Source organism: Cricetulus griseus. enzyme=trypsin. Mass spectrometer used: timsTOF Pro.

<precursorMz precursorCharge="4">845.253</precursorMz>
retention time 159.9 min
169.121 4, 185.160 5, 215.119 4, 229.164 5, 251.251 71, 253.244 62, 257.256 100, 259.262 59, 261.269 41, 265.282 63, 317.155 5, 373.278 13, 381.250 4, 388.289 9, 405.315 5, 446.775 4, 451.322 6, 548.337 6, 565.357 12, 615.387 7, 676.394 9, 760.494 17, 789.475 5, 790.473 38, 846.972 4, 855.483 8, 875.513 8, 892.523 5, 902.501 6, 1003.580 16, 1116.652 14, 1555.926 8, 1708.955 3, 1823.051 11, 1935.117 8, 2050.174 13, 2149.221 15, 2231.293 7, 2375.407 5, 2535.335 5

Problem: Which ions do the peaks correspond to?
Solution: y1 +K[TMTpro] 451.322 | y2 +N 565.357 | y4 +PQ 790.473 | y9++ 855.483 | y10 +L 1823.051 | y12 +NL 2050.174 | y13 +V 2149.221 | y15 +LI 2375.407 | b4 760.494 | b5 +D 875.513 | b6 +Q 1003.580 | b7 +L 1116.652 | b8++ +I 615.387 | b11 +VNL 1555.926 | y2-NH3 548.337 | y3-NH3 676.394 | y9-NH3++ 846.972 | int(LK[TMTpro]DQ) 789.475

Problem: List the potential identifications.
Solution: [Acetyl]-ATLK[TMTpro]DQLIVNLLK[TMTpro]EEQTPQNK[TMTpro]
How sure: near certain

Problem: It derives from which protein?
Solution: L-lactate dehydrogenase (I79_017480, G3I255), residues 31 to 51 (shared; other genes: 3).

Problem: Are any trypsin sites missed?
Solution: Count: 2. Location: after K4 and K13.

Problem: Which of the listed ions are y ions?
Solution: y1, y2, y4, y9, y10, y12, y13 and y15.

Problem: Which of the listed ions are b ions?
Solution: b4, b5, b6, b7, b8 and b11.